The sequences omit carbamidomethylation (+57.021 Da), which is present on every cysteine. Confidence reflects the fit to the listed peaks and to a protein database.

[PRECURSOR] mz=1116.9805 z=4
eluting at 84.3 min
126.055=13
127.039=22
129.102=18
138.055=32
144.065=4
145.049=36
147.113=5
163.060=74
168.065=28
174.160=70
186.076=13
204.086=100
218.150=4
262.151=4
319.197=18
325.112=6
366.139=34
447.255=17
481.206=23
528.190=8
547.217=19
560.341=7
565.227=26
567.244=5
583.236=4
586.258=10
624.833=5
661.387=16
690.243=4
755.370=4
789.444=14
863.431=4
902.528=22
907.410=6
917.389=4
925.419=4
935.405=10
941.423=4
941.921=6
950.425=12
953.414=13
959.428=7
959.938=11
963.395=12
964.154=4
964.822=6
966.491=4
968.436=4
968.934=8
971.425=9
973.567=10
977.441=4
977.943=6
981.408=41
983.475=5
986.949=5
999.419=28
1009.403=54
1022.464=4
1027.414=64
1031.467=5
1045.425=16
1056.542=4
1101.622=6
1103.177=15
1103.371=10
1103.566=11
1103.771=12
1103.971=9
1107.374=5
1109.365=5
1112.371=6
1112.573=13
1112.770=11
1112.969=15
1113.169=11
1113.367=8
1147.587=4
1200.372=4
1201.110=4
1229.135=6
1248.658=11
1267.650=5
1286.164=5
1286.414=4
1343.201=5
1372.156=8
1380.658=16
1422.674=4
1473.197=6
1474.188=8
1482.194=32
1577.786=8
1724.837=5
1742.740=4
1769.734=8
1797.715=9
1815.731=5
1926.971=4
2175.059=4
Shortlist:
1) NSQAN(+1702.58)ASYSLFDDVM(+15.99)QALQTLQTAK selected as M+2 | fairly high
Modifications: an N-glycan of composition HexNAc2Hex8 on N5 and oxidation on M15; Calculated monoisotopic mass: 4461.8886 Da; Cleavages seen: 14 of 24; Observed mass: 4463.893 Da (M+2 peak)
Peak assignments: y1-H2O at 129.102, HexNAc fragment at 138.055, HexNAc fragment at 144.065, y1 at 147.113, HexNAc-2H2O at 168.065, HexNAc-H2O at 186.076, HexNAc at 204.086, y2 at 218.150, y3 at 319.197, HexHexNAc at 366.139, y4 at 447.255, Hex2HexNAc at 528.190, y5 at 560.341, b6 at 586.258, y11++ at 624.833, y6 at 661.387, y7 at 789.444, y8 at 902.528, y9 at 973.567, y10 at 1101.622, y11 at 1248.658, Y0++ at 1380.658, Y1++ at 1482.194, y14 at 1577.786, y15 at 1724.837, b16-H2O at 1769.734, y19 at 2175.059

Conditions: Sample from Candida albicans. Proteomic identification of proteins carried by extracellular vesicles isolated from 48-h biofilms of Candida albicans, used to study the vesicles' roles in caspofungin tolerance, biofilm detachment and proteolytic activity. The deposited run covers vesicles from strain SC5314. Digestion protease: trypsin. The mass spectrometer used for acquisition was Q Exactive HF.